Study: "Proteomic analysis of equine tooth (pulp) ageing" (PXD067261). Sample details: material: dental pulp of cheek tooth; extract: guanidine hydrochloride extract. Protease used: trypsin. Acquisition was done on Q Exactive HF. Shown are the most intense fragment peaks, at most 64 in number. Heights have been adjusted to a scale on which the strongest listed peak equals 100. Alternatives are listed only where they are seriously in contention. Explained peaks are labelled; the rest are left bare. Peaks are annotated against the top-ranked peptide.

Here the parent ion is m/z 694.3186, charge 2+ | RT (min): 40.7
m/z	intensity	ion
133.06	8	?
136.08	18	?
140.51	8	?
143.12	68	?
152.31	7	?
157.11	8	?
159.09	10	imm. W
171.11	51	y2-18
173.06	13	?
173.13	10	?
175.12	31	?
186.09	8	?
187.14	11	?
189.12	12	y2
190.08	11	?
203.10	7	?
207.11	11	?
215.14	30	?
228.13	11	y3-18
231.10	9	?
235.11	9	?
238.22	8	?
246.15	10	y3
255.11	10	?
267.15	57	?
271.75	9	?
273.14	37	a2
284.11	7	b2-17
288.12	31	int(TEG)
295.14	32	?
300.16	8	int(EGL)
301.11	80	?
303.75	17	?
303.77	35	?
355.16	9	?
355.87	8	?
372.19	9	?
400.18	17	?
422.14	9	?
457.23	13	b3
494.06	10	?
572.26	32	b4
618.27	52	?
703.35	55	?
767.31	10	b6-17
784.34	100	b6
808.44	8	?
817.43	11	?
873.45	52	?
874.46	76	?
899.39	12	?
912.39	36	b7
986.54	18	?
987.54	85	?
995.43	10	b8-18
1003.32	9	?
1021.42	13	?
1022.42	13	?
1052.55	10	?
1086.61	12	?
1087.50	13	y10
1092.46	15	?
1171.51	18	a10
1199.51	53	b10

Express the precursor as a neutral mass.
1386.623 Da. Working: subtract the proton mass 1.00728 from the m/z, then multiply by 2.

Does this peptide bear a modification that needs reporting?
No, none.

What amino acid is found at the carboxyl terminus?
Glycine, G.

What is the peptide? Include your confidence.
1) NWRDPDQTEGLG (prob. 0.99)